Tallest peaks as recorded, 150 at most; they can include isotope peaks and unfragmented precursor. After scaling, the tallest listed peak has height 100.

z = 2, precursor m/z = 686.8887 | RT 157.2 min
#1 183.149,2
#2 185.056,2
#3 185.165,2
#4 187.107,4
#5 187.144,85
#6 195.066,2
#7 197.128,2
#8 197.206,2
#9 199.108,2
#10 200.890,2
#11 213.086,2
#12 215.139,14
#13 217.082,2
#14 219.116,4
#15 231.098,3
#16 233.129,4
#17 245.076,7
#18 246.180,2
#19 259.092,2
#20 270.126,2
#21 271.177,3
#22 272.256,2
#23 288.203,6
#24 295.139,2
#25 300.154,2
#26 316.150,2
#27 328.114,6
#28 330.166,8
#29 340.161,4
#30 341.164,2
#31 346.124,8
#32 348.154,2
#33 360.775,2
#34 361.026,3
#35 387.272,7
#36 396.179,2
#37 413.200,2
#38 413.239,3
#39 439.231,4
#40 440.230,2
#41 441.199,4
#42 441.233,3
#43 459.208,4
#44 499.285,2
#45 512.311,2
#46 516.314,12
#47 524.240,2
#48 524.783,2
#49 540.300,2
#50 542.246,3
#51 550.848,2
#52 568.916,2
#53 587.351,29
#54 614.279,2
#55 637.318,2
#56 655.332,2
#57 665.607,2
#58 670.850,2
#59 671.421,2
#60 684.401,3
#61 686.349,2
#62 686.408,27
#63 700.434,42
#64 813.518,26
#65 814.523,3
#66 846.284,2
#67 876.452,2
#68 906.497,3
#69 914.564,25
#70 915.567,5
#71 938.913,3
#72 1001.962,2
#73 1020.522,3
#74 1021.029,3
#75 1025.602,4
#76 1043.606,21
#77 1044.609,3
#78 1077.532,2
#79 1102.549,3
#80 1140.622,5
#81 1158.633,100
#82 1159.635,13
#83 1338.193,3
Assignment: TIDETLLAEVIR (99%)
Precursor mass error: +1.4 ppm; Matched intensity: 76%; Protein match: Endoribonuclease YbeY (ybeY, Q8KCN1); Position in protein: 12-23; Species: Chlorobaculum tepidum; Precursor neutral mass: 1371.763 Da; Order not shown by the fragments: T1-I2, I11-R12
Annotated peaks:
ion	m/z
a2	187.144
b2-H2O	197.128
internal ET-H2O	213.086
b2	215.139
internal DE-CO	217.082
internal ET	231.098
internal DE	245.076
y2-NH3	271.177
y2	288.203
internal AEV	300.154
internal DET-H2O	328.114
b3	330.166
internal DET	346.124
y3	387.272
internal LAEV	413.239
b4-H2O	441.199
b4	459.208
y4-NH3	499.285
y4	516.314
b5-H2O	542.246
y5	587.351
b6-H2O	655.332
y6	700.434
y7	813.518
y7 isotope	814.523
y8	914.564
y8 isotope	915.567
y9-H2O	1025.602
y9	1043.606
y9 isotope	1044.609
y10-H2O	1140.622
y10	1158.633
y10 isotope	1159.635

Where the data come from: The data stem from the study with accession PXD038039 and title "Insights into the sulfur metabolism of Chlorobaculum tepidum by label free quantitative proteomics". Taxonomy: Chlorobaculum tepidum TLS. The digesting enzyme was trypsin. Method used for fragmentation: HCD.